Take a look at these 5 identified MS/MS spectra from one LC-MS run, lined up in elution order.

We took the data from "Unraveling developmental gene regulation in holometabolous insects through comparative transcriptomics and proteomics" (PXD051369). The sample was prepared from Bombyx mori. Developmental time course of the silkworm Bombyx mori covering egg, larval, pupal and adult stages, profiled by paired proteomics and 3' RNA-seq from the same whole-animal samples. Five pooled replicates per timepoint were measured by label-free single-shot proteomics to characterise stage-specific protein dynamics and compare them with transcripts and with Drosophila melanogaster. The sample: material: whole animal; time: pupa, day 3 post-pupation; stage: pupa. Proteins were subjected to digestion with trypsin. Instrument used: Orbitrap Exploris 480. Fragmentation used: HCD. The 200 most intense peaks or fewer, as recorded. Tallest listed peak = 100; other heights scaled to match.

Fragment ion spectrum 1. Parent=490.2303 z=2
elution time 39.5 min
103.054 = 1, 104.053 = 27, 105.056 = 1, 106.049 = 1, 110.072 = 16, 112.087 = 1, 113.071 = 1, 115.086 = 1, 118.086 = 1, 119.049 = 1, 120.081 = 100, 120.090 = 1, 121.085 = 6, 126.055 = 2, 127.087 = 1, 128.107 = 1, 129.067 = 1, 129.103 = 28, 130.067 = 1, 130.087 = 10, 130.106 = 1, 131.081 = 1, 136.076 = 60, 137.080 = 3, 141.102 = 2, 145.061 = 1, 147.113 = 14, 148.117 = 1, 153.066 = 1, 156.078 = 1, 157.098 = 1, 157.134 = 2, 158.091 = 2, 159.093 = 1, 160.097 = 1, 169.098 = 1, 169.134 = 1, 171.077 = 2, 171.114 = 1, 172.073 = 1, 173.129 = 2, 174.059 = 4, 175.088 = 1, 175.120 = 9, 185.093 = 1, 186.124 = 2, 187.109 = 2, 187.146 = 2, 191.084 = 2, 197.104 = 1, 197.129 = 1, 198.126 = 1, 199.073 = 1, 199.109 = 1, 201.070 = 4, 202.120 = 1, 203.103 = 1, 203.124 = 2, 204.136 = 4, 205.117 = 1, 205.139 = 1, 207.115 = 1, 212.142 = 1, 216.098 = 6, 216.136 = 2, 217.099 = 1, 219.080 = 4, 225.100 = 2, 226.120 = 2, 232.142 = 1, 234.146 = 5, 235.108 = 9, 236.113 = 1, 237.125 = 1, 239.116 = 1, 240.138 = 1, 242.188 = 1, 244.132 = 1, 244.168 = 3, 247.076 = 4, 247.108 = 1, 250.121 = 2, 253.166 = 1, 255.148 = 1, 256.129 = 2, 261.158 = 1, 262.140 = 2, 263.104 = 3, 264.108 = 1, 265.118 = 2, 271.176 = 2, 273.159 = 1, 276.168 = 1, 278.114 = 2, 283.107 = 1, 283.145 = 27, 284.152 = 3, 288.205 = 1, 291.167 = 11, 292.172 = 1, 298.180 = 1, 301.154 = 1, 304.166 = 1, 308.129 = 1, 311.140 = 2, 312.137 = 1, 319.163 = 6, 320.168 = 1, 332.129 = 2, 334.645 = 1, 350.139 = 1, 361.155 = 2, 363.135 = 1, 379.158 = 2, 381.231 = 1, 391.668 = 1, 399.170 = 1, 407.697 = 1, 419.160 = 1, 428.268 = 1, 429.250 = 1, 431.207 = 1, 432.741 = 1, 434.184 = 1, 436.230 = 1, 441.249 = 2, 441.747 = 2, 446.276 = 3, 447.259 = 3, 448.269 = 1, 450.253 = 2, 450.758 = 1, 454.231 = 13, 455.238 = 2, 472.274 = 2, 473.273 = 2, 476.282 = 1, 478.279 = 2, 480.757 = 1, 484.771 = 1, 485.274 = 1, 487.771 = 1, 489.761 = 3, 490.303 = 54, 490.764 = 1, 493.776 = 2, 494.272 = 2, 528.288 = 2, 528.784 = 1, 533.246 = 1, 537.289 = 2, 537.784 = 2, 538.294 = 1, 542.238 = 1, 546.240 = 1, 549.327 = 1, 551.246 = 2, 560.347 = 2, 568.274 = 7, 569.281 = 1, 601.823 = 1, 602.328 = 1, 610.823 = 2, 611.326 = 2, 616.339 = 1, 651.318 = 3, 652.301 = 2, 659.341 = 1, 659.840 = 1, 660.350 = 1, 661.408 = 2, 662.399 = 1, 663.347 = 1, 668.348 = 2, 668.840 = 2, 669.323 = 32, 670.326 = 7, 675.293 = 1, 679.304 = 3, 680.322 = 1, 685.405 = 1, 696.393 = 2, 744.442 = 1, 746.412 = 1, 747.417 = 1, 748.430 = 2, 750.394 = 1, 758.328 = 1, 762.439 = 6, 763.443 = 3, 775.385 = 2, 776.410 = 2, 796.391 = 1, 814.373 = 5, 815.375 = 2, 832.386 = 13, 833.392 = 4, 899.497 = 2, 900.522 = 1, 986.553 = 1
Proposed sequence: FYTNYGSK
Estimated probability: 99%
Chemical formula: C46H62N10O14; Share of listed intensity explained: 51%; Bonds covered: 7 of 7
Annotation: 120.081 -> imm F | 136.076 -> imm Y | 669.323 -> y6+ | 129.103 -> y1-H2O+ | 283.145 -> a2+ | 147.113 -> y1+ | 454.231 -> y4+ | 832.386 -> y7+ | 291.167 -> y3+ | 130.087 -> y1-NH3+ | 670.326 -> y6+ M+1 | 568.274 -> y5+ | 216.098 -> int TN | 121.085 -> imm F M+1 | 234.146 -> y2+ | 814.373 -> y7-H2O+ | 833.392 -> y7+ M+1 | 137.080 -> imm Y M+1 | 651.318 -> y6-H2O+ | 311.140 -> b2+ | 551.246 -> y5-NH3+ | 815.375 -> y7-H2O+ M+1 | 455.238 -> y4+ M+1 | 250.121 -> int NY-CO | 216.136 -> y2-H2O+ | 265.118 -> int YT | 278.114 -> int NY | 652.301 -> y6-NH3+ | 130.106 -> y1-H2O+ M+1 | 273.159 -> y3-H2O+ | 569.281 -> y5+ M+1 | 237.125 -> int YT-CO | 145.061 -> int GS | 292.172 -> y3+ M+1 | 247.108 -> int YT-H2O | 148.117 -> y1+ M+1
Likely interfering peptide: MDFSSHTTLKGDK [z=3] - 247.076 -> b2+ | 262.140 -> y2+ | 319.163 -> y3+ | 447.259 -> y4+ | 762.439 -> y7+ | 899.497 -> y8+

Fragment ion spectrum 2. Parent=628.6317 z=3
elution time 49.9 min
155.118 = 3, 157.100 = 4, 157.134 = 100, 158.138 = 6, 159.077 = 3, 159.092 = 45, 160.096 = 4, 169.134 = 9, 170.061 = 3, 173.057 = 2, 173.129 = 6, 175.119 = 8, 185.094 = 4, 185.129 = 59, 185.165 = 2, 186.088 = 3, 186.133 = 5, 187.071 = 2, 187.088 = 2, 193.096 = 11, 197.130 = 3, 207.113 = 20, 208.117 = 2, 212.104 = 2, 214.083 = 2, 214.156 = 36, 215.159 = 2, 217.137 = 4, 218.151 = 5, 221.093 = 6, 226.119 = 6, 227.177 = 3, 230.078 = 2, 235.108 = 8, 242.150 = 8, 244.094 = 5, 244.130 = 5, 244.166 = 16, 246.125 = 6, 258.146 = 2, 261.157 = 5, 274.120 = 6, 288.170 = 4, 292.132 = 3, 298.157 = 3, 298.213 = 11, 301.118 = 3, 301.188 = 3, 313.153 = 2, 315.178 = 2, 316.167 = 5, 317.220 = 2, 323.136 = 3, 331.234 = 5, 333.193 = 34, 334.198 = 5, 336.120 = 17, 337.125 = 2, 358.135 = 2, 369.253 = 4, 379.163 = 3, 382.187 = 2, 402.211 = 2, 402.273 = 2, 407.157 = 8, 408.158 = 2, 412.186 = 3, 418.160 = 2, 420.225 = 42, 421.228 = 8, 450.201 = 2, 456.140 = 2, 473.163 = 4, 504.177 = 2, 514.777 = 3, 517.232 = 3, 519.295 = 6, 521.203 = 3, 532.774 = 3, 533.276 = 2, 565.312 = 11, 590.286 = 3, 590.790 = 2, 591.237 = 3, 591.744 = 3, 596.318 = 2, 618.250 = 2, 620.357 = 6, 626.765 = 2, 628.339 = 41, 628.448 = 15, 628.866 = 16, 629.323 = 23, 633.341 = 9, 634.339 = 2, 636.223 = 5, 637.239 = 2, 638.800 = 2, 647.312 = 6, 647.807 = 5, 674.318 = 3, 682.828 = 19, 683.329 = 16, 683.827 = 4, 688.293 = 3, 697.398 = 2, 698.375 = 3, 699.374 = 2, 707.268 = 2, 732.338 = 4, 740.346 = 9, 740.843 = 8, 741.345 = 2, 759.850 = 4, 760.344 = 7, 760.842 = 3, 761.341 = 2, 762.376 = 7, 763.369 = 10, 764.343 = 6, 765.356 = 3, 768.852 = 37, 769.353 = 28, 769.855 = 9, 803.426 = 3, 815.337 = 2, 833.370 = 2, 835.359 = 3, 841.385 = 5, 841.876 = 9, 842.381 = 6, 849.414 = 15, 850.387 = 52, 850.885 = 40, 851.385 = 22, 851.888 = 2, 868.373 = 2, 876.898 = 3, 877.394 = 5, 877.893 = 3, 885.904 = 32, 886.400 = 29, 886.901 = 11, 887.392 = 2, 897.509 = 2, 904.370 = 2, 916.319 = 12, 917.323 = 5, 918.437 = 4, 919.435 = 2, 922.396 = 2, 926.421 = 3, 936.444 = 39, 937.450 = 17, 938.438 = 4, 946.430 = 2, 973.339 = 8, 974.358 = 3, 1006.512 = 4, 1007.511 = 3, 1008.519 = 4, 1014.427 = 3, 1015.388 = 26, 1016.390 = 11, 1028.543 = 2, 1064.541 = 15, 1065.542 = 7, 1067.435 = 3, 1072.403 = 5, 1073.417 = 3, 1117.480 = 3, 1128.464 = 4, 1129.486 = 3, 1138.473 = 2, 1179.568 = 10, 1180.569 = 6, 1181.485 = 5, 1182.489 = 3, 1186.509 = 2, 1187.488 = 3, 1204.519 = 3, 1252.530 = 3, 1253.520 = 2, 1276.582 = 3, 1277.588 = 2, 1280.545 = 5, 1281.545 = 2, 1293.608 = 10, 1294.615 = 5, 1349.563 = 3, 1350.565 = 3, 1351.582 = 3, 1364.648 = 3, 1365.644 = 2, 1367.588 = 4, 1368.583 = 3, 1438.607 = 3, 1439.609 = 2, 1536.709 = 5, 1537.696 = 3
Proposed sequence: IAYGDANDKSSENVSWK
Estimated probability: 99%
Chemical formula: C81H122N22O30; Share of listed intensity explained: 64%; Bonds covered: 15 of 16
Annotation: 157.134 -> a2+ | 185.129 -> b2+ | 850.387 -> y15++ | 159.092 -> imm W | 420.225 -> y3+ | 850.885 -> y15++ M+1 | 936.444 -> y8+ | 768.852 -> y14++ | 333.193 -> y2+ | 885.904 -> y16++ | 886.400 -> y16++ M+1 | 769.353 -> y14++ M+1 | 851.385 -> y15++ M+2 | 207.113 -> int AY-CO | 682.828 -> y12++ | 336.120 -> int YGD | 937.450 -> y8+ M+1 | 683.329 -> y12++ M+1 | 1064.541 -> y9+ | 849.414 -> y7+ | 193.096 -> int YG-CO | 886.901 -> y16++ M+2 | 1179.568 -> y10+ | 1293.608 -> y11+ | 740.346 -> y13++ | 769.855 -> y14++ M+2 | 633.341 -> y5+ | 841.876 -> y15-NH3++ | 740.843 -> y13++ M+1 | 421.228 -> y3+ M+1 | 407.157 -> int AYGD | 235.108 -> int AY | 1065.542 -> y9+ M+1 | 760.344 -> y14-NH3++ | 762.376 -> y6+ | 246.125 -> int SW-CO | 158.138 -> a2+ M+1 | 519.295 -> y4+ | 1180.569 -> y10+ M+1 | 842.381 -> y15-NH3++ M+1 | 274.120 -> int SW | 221.093 -> int YG | 647.312 -> y11++ | 186.133 -> b2+ M+1 | 841.385 -> y15-H2O++ | 244.130 -> int DK | 1294.615 -> y11+ M+1 | 1536.709 -> y14+ | 316.167 -> y2-NH3+ | 334.198 -> y2+ M+1 | 244.094 -> int EN | 877.394 -> y16-NH3++ | 918.437 -> y8-H2O+ | 759.850 -> y14-H2O++ | 160.096 -> imm W M+1 | 683.827 -> y12++ M+2 | 159.077 -> int DA-CO | 301.118 -> int DAN | 186.088 -> int AN | 292.132 -> int AYG | 760.842 -> y14-NH3++ M+1 | 532.774 -> y9++ | 1364.648 -> y12+ | 590.286 -> y10++ | 876.898 -> y16-H2O++ | 877.893 -> y16-NH3++ M+1 | 1276.582 -> y11-NH3+ | 674.318 -> y12-NH3++ | 688.293 -> b7-NH3+ | 761.341 -> y14-NH3++ M+2 | 919.435 -> y8-H2O+ M+1 | 337.125 -> int YGD M+1 | 358.135 -> int GDAN | 1365.644 -> y12+ M+1 | 634.339 -> y5+ M+1 | 590.790 -> y10++ M+1 | 851.888 -> y15++ M+3 | 741.345 -> y13++ M+2 | 230.078 -> int ND | 638.800 -> y11-NH3++ | 402.211 -> y3-H2O+ | 187.071 -> int DA | 418.160 -> int SSEN | 208.117 -> int AY-CO M+1 | 408.158 -> int AYGD M+1 | 173.057 -> int GD | 533.276 -> y9++ M+1 | 1277.588 -> y11-NH3+ M+1

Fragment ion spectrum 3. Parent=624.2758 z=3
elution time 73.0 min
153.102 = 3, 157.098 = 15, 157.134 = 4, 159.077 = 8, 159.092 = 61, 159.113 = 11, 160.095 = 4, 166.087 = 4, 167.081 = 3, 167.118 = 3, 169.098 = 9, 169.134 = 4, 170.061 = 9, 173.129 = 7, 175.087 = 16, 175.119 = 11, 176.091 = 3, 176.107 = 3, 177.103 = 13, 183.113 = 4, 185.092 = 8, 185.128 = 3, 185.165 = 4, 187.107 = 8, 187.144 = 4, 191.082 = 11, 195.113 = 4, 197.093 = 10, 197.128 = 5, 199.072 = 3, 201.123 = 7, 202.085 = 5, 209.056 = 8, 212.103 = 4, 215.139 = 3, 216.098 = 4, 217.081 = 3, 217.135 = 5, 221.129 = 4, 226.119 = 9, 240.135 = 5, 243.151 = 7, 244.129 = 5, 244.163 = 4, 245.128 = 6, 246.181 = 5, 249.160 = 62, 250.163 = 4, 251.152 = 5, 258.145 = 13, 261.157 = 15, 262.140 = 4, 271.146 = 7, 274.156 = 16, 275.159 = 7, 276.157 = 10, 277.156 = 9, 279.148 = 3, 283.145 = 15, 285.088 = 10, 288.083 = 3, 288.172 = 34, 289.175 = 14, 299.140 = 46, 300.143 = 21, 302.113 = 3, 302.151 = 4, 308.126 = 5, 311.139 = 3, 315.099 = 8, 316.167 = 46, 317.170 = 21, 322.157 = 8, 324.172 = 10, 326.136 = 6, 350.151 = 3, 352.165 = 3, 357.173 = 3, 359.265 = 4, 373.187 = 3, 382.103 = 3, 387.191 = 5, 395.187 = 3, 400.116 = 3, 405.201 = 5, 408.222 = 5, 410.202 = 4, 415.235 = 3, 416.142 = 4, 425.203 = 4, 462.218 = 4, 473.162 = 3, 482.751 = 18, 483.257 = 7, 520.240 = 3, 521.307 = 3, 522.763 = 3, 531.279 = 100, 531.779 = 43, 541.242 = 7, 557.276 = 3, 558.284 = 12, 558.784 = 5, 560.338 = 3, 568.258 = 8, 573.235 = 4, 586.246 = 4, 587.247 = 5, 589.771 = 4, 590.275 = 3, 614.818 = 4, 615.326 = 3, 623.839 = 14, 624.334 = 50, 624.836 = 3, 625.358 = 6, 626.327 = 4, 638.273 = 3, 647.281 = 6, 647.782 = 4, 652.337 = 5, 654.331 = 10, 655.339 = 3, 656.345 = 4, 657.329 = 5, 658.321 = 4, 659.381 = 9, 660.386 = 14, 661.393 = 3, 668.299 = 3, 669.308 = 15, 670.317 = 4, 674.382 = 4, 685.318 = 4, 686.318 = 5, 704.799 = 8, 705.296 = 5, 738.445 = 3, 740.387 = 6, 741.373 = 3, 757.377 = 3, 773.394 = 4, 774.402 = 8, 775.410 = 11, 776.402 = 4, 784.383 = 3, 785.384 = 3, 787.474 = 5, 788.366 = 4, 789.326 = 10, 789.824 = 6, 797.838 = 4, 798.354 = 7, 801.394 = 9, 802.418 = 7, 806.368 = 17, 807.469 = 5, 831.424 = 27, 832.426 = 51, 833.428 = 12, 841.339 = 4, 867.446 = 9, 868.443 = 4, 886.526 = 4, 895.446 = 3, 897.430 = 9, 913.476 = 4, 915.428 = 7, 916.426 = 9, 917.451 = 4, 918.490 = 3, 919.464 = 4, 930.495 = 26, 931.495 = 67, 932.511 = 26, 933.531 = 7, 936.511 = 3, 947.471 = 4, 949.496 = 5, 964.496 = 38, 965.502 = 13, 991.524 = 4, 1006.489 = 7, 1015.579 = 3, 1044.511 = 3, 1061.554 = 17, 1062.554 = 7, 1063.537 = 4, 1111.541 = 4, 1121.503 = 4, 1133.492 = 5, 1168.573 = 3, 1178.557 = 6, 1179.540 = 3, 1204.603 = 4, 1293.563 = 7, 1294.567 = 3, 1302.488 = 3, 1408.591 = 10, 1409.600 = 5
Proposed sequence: LYWDDGDSLHTYEEK
Estimated probability: 99%
Chemical formula: C84H115N19O30; Share of listed intensity explained: 18%; Bonds covered: 12 of 14
Annotation: 249.160 -> a2+ | 159.092 -> imm W | 806.368 -> y6+ | 669.308 -> y5+ | 258.145 -> y2-H2O+ | 276.157 -> y2+ | 1408.591 -> y12+ | 789.326 -> b13-H2O++ | 277.156 -> b2+ | 704.799 -> y12++ | 568.258 -> y4+ | 1293.563 -> y11+ | 1006.489 -> y8+ | 1178.557 -> y10+ | 647.281 -> y11++ | 789.824 -> b13-H2O++ M+1 | 1409.600 -> y12+ M+1 | 387.191 -> y3-H2O+ | 705.296 -> y12++ M+1 | 405.201 -> y3+ | 919.464 -> y7+ | 250.163 -> a2+ M+1 | 589.771 -> y10++ | 160.095 -> imm W M+1 | 647.782 -> y11++ M+1 | 797.838 -> y13++ | 670.317 -> y5+ M+1 | 1121.503 -> y9+ | 788.366 -> y6-H2O+ | 1294.567 -> y11+ M+1 | 638.273 -> y11-H2O++ | 590.275 -> y10++ M+1 | 288.083 -> int DDG

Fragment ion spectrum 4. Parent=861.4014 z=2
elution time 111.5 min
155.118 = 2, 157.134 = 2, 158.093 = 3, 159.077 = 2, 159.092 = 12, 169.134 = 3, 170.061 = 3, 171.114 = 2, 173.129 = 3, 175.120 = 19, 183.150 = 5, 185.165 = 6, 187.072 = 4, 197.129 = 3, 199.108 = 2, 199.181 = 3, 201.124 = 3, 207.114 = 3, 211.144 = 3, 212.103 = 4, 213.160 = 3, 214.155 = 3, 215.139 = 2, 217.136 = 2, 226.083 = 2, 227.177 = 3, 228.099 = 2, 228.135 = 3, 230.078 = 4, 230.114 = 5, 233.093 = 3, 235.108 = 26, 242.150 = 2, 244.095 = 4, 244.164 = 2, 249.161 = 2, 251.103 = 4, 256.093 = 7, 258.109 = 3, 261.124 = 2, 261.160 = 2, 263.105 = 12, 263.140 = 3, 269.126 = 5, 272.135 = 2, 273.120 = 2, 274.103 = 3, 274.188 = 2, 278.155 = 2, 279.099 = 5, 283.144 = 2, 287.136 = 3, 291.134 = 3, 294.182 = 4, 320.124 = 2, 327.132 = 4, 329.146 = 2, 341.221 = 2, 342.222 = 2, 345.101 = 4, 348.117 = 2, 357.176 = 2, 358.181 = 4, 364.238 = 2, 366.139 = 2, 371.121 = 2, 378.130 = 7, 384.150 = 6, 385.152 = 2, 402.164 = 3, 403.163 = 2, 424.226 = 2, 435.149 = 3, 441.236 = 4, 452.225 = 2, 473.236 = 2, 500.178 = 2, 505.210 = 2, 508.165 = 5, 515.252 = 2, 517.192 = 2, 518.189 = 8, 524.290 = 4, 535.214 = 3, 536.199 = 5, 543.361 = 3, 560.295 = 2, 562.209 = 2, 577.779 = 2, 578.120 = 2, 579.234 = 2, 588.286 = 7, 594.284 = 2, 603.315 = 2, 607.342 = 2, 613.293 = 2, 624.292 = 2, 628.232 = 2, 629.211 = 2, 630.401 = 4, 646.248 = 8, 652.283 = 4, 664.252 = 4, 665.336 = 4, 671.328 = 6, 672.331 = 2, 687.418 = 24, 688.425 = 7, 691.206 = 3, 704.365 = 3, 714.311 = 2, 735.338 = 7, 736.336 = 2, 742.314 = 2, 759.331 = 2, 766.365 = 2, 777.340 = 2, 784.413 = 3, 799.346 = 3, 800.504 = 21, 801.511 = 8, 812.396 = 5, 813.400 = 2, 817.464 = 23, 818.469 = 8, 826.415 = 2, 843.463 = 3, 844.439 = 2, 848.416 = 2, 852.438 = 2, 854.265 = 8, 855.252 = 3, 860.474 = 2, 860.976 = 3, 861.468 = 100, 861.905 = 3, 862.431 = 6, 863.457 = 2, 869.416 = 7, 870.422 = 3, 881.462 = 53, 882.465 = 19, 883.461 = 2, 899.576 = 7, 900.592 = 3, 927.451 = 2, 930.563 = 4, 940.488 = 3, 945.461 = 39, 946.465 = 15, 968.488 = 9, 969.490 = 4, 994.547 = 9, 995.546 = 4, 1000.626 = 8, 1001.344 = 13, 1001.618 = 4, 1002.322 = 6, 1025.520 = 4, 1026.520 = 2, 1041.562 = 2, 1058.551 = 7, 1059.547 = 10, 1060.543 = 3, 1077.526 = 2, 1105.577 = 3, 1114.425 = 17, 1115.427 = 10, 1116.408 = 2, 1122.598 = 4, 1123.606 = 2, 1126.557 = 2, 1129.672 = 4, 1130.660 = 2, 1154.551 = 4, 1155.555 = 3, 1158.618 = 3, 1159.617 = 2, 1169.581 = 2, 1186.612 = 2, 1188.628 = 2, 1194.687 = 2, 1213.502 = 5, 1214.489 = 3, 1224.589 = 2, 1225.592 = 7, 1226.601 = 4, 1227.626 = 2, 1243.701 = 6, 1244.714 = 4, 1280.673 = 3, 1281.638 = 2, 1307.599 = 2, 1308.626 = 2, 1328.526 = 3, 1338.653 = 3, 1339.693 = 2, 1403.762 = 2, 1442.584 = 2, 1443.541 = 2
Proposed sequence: DFDGTQIPIM[Oxidation]M[Oxidation]FFK
Estimated probability: 99%
Chemical formula: C79H116N16O23S2; Share of listed intensity explained: 29%; Bonds covered: 9 of 13
Annotation: 881.462 -> y7-CH4SO+ | 945.461 -> y7+ | 235.108 -> a2+ | 882.465 -> y7-CH4SO+ M+1 | 946.465 -> y7+ M+1 | 263.105 -> b2+ | 994.547 -> y8-CH4SO+ | 646.248 -> b6-H2O+ | 518.189 -> b5-H2O+ | 1058.551 -> y8+ | 378.130 -> b3+ | 256.093 -> int DGT-H2O | 588.286 -> y4+ | 269.126 -> int GTQ-H2O | 536.199 -> b5+ | 358.181 -> int PIM[Oxidation] | 294.182 -> y2+ | 664.252 -> b6+ | 995.546 -> y8-CH4SO+ M+1 | 652.283 -> int PIM[Oxidation]M[Oxidation]F | 1122.598 -> y9-CH4SO+ | 524.290 -> y4-CH4SO+ | 441.236 -> y7-CH4SO++ | 435.149 -> b4+ | 402.164 -> int DGTQ | 274.103 -> int DGT | 784.413 -> y6-CH4SO+ | 287.136 -> int GTQ | 1280.673 -> y11-CH4SO+ | 777.340 -> b7+ | 759.331 -> b7-H2O+ | 320.124 -> int FDG | 1169.581 -> y9-NH3+ | 1186.612 -> y9+ | 473.236 -> y7++ | 1123.606 -> y9-CH4SO+ M+1 | 848.416 -> y6+ | 883.461 -> y7-CH4SO+ M+2 | 424.226 -> y3-NH3+

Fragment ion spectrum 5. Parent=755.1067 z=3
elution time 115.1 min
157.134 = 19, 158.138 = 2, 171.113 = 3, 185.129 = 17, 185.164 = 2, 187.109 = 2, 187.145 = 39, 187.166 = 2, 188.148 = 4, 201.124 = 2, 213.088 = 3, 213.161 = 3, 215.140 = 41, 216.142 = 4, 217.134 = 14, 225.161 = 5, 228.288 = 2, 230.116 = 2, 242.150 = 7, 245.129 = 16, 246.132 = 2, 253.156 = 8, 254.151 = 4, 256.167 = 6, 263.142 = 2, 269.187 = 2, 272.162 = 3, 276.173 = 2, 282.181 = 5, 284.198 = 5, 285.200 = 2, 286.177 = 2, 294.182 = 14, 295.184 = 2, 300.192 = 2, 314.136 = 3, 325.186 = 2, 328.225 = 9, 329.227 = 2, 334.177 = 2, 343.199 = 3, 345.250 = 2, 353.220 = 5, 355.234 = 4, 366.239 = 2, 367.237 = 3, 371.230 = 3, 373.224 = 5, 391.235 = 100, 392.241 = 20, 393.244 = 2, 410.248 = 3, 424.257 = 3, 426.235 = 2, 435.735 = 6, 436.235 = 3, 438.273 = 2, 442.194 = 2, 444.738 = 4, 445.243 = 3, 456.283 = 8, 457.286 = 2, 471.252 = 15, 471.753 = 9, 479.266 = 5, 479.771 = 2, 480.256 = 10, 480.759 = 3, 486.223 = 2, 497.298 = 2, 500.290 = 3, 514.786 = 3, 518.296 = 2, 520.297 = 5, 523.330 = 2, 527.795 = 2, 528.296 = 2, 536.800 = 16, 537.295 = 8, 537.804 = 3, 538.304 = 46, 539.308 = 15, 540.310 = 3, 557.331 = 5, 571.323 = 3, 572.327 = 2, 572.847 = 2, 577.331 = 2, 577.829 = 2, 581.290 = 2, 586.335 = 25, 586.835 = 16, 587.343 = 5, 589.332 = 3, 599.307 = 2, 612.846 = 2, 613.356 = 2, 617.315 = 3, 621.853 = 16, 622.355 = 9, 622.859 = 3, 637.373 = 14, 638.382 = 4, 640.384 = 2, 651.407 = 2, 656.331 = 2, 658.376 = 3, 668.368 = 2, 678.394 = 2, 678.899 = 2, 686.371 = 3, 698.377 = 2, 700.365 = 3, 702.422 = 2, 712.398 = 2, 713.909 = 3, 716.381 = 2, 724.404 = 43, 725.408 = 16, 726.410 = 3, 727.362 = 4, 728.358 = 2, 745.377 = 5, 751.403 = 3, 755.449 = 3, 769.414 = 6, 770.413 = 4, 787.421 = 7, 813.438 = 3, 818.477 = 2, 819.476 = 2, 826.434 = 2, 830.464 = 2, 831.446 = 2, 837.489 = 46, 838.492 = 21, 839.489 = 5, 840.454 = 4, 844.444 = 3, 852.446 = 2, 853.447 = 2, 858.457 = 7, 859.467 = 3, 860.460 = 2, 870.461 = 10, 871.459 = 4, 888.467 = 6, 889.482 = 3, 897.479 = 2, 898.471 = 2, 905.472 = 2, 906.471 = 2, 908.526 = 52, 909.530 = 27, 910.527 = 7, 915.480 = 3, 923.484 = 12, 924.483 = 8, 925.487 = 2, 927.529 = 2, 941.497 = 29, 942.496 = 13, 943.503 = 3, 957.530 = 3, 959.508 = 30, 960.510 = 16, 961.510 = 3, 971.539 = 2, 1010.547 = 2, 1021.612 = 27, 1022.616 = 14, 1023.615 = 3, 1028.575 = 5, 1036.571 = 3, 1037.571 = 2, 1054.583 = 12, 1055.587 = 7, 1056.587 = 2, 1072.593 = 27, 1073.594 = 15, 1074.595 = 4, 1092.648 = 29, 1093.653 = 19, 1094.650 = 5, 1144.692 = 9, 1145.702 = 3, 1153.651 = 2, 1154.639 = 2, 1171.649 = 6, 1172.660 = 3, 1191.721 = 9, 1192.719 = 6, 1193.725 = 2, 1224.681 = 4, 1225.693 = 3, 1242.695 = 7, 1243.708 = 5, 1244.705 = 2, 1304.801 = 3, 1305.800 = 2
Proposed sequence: TLLQTTETALVAIALSVFPFK
Estimated probability: 99%
Chemical formula: C107H175N23O30; Share of listed intensity explained: 72%; Bonds covered: 18 of 20
Annotation: 391.235 -> y3+ | 908.526 -> y8+ | 538.304 -> y4+ | 837.489 -> y7+ | 724.404 -> y6+ | 215.140 -> b2+ | 187.145 -> a2+ | 959.508 -> b9+ | 941.497 -> b9-H2O+ | 1092.648 -> y10+ | 909.530 -> y8+ M+1 | 1021.612 -> y9+ | 1072.593 -> b10+ | 838.492 -> y7+ M+1 | 392.241 -> y3+ M+1 | 1093.653 -> y10+ M+1 | 157.134 -> int AL-CO | 185.129 -> int AL | 725.408 -> y6+ M+1 | 960.510 -> b9+ M+1 | 245.129 -> int FP | 539.308 -> y4+ M+1 | 1073.594 -> b10+ M+1 | 1022.616 -> y9+ M+1 | 217.134 -> int FP-CO | 294.182 -> y2+ | 637.373 -> y5+ | 942.496 -> b9-H2O+ M+1 | 1054.583 -> b10-H2O+ | 870.461 -> b8-H2O+ | 1191.721 -> y11+ | 328.225 -> b3+ | 456.283 -> b4+ | 242.150 -> int LQ | 1055.587 -> b10-H2O+ M+1 | 1242.695 -> b12+ | 787.421 -> b7+ | 910.527 -> y8+ M+2 | 769.414 -> b7-H2O+ | 1192.719 -> y11+ M+1 | 888.467 -> b8+ | 256.167 -> int AIA | 284.198 -> int ALV | 282.181 -> int LSV-H2O | 557.331 -> b5+ | 839.489 -> y7+ M+2 | 1094.650 -> y10+ M+2 | 1243.708 -> b12+ M+1 | 520.297 -> y4-H2O+ | 373.224 -> y3-H2O+ | 638.382 -> y5+ M+1 | 1224.681 -> b12-H2O+ | 216.142 -> b2+ M+1 | 1074.595 -> b10+ M+2 | 355.234 -> int LLQ | 871.459 -> b8-H2O+ M+1 | 770.413 -> b7-H2O+ M+1 | 188.148 -> a2+ M+1 | 254.151 -> int ALS-H2O | 961.510 -> b9+ M+2 | 726.410 -> y6+ M+2 | 943.503 -> b9-H2O+ M+2 | 343.199 -> int LQT | 1023.615 -> y9+ M+2 | 371.230 -> int ALSV | 540.310 -> y4+ M+2 | 213.161 -> int LV | 658.376 -> b6+ | 171.113 -> int VA | 1304.801 -> y12+ | 272.162 -> int ALS | 1225.693 -> b12-H2O+ M+1 | 1153.651 -> b11-H2O+ | 187.109 -> int SV | 1056.587 -> b10-H2O+ M+2 | 1193.725 -> y11+ M+2 | 246.132 -> int FP M+1 | 230.116 -> int QT | 1305.800 -> y12+ M+1 | 185.164 -> int LV-CO | 276.173 -> y2-H2O+ | 334.177 -> int SVF | 300.192 -> int LSV | 438.273 -> b4-H2O+ | 393.244 -> y3+ M+2 | 1154.639 -> b11-NH3+ | 295.184 -> y2+ M+1 | 201.124 -> int LS | 457.286 -> b4+ M+1 | 286.177 -> int TAL | 329.227 -> b3+ M+1 | 325.186 -> int LQT-H2O | 285.200 -> int ALV M+1 | 1244.705 -> b12+ M+2 | 158.138 -> int AL-CO M+1